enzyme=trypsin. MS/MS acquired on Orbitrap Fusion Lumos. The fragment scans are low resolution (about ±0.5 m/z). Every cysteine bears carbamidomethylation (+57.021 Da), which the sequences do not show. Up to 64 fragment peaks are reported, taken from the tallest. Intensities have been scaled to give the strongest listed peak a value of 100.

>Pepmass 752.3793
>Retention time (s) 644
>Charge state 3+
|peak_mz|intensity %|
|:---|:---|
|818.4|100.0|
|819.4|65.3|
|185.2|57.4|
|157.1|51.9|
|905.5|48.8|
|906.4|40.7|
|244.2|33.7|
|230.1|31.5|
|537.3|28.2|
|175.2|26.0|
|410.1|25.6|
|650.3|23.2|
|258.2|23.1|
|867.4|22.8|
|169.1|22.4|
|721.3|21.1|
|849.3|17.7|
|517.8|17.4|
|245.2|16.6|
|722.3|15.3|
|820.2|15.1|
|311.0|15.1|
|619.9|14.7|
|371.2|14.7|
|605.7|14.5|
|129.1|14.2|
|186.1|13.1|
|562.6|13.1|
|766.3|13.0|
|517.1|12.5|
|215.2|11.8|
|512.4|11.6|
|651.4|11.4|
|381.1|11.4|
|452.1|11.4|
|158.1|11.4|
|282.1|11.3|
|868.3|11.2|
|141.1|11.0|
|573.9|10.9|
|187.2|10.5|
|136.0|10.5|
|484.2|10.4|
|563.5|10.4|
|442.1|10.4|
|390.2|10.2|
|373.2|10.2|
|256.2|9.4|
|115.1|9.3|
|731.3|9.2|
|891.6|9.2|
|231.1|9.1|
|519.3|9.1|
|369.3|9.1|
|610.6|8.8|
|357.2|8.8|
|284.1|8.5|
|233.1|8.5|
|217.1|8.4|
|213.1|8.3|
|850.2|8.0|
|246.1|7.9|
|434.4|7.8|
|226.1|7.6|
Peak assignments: 175.2 -> y1 +R, 390.2 -> y3 +QS, 537.3 -> y4 +F, 650.3 -> y5 +L, 721.3 -> y6 +A, 818.4 -> y7 +P, 905.5 -> y8 +S, 244.2 -> b2 +KD, 381.1 -> b3 +H, 452.1 -> b4 +A, 766.3 -> b7 +QGE, 867.4 -> b8 +T, 434.4 -> b8^2, 157.1 -> y1-H2O, 373.2 -> y3-NH3, 519.3 -> y4-H2O, 226.1 -> b2-H2O, 849.3 -> b8-H2O, 651.4 -> y5 iso1, 819.4 -> y7 iso1, 850.2 -> b8-H2O iso1, 868.3 -> b8 iso1
Possible peptides:
1) KDHAQGETPCLLSPALFQSR 99%
PTMs: only the fixed ones | Mass error: -0.2 ppm | Explained intensity: 47% | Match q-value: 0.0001 | Observed mass: 2254.116 Da | Order taken from the database: K1-D2, Q5-E7, P9-L12, Q18-S19